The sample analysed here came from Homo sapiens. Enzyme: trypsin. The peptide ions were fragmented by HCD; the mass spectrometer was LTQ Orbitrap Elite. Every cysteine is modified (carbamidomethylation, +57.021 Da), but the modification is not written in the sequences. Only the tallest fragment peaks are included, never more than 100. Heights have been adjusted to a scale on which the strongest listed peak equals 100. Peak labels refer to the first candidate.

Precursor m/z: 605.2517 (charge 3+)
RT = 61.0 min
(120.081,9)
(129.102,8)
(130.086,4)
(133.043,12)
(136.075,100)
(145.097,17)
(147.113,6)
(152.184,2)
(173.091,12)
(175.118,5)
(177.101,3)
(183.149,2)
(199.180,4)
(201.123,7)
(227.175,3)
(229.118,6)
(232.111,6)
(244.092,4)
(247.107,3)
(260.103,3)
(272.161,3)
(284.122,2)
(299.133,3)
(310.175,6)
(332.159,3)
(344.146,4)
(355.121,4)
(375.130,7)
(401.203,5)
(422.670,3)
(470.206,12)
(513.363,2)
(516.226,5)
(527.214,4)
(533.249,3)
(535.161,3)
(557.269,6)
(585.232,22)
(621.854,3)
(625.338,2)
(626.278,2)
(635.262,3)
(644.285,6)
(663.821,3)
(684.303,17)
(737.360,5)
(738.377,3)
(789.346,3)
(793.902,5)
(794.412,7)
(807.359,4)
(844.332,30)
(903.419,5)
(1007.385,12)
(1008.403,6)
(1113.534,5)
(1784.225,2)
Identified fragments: 147.11 y1 +K, 310.18 y2 +Y, 470.21 y3 +C, 585.23 y4 +D, 684.30 y5 +V, 844.33 y6 +C, 422.67 y6++, 1007.39 y7 +Y, 173.09 b2 +TA, 272.16 b3 +V, 401.20 b4 +E, 516.23 b5 +D, 644.29 b6 +Q, 807.36 b7 +Y, 129.10 y1-H2O, 130.09 y1-NH3, 626.28 b6-H2O, 789.35 b7-H2O, 145.10 a2, 201.12 internal VE-CO, 229.12 internal VE, 232.11 internal CV-CO, 244.09 internal DQ, 260.10 internal CV, 344.15 internal VED, 375.13 internal CVD, 535.16 internal CVDC, 133.04 immonium C(cam), 136.08 immonium Y
Assignment: TAVEDQYYCVDCYK
ID confidence: almost certain
Next best: none
Modifications: only the fixed ones | Molecular formula: C78H112N18O28S2 | Theoretical neutral mass: 1812.7335 Da | Cleavages seen: 12 of 13 | Protein match: Four and a half LIM domains protein 1 (FHL1, Q13642) | Position in protein: 201-214 | Neutral mass: 1812.733 Da